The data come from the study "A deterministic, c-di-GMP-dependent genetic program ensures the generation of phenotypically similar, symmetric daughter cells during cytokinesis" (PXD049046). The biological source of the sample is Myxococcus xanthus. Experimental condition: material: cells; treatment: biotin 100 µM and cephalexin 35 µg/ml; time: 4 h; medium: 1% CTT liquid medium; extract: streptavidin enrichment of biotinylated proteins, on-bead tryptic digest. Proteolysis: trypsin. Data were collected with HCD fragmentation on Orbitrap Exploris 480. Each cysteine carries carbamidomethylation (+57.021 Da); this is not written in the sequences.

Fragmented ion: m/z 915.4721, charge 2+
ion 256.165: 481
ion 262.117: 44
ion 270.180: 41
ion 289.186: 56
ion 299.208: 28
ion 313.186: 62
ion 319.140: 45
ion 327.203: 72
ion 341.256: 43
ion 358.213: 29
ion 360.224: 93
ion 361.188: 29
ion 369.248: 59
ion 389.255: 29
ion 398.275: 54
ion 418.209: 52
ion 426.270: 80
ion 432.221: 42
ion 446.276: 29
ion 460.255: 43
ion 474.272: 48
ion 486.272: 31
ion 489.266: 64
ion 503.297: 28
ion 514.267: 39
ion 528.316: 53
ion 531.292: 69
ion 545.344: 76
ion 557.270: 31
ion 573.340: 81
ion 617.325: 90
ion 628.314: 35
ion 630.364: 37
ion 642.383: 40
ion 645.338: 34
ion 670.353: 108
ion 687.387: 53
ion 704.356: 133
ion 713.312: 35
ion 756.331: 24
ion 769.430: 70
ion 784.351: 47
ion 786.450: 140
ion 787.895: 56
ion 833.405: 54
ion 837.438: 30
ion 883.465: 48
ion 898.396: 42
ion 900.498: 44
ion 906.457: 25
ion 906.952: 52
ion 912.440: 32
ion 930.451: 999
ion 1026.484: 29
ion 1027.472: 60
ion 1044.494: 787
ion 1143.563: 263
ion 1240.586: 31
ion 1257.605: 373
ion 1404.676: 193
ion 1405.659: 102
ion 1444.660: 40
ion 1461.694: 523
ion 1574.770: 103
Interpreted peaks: y10 at 930.451; y11 at 1044.494; y15 at 1461.694; b3 at 256.165; y13 at 1257.605; y12 at 1143.563; y14 at 1404.676; b8 at 786.450; y8 at 704.356; b7-NH3 at 670.353; y16 at 1574.770; y4 at 360.224; y7 at 617.325; b6 at 573.340; b5 at 426.270; a6 at 545.344; b8-NH3 at 769.430; y5 at 489.266; y11-NH3 at 1027.472; b4 at 369.248; y3 at 289.186; y16++ at 787.895; y9 at 833.405; a5 at 398.275; b7 at 687.387; int(GFNV) at 418.209; prec-NH3++ at 906.952; b9-NH3 at 883.465; int(GFN) at 319.140; b9 at 900.498; int(FN) at 262.117; a4 at 341.256; int(LGFN) at 432.221; int(VLG) at 270.180; y15-NH3 at 1444.660; y10-H2O at 912.440; y13-NH3 at 1240.586; int(FNV) at 361.188; y11-H2O at 1026.484
Best candidate: GVVLGFNVNPESGAEAAAK
ID confidence: 0.99
Modifications: none | Calculated monoisotopic mass: 1828.9319 Da | Precursor error: -1.2 ppm | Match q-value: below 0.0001 | Protein match: Translation initiation factor IF-2 (infB, Q1DAM6) | Protein positions: 923-941 | Taxon: Myxococcus xanthus | Precursor neutral mass: 1828.930 Da